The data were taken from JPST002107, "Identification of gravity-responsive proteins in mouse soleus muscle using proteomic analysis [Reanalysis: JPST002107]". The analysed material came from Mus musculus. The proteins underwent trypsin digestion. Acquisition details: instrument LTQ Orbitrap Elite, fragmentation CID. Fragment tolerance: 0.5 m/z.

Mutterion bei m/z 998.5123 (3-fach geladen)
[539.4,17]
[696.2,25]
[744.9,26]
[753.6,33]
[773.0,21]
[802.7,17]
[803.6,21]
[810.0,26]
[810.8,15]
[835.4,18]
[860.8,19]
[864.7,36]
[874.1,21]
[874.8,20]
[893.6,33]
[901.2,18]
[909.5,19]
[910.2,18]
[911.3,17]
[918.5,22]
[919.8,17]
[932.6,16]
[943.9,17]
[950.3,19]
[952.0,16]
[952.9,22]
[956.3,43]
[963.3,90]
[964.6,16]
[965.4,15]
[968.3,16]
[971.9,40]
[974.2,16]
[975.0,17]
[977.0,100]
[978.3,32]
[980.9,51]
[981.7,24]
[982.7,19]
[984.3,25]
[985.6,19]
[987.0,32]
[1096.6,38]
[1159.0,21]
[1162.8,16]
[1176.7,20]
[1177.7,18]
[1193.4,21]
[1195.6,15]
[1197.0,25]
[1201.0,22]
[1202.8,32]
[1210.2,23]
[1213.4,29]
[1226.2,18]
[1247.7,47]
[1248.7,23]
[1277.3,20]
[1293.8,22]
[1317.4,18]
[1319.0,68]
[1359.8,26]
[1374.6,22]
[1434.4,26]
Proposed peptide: (+57.02)-KALQEAHQQALDDLQAEEDKVNTLTK, probability 45%; else K(+57.02)ALQEAHQQALDDLQAEEDKVNTLTK, probability 15%; else KALQEAH(+57.02)QQALDDLQAEEDKVNTLTK, probability 10%
The site of the modification is ambiguous.
Neutral mass: 2992.515 Da
Matched peaks (best match): 803.6 [y(7)] | 918.5 [y(8)] | 1176.7 [y(10)] | 1247.7 [y(11)] | 802.7 [y(14)++] | 952.0 [y(17)++] | 835.4 [b(7)] | 963.3 [b(8)] | 696.2 [b(12)++] | 753.6 [b(13)++] | 810.0 [b(14)++] | 874.1 [b(15)++] | 909.5 [b(16)++] | 974.2 [b(17)++] | 1317.4 [b(23)++] | 1177.7 [y(10) 13C]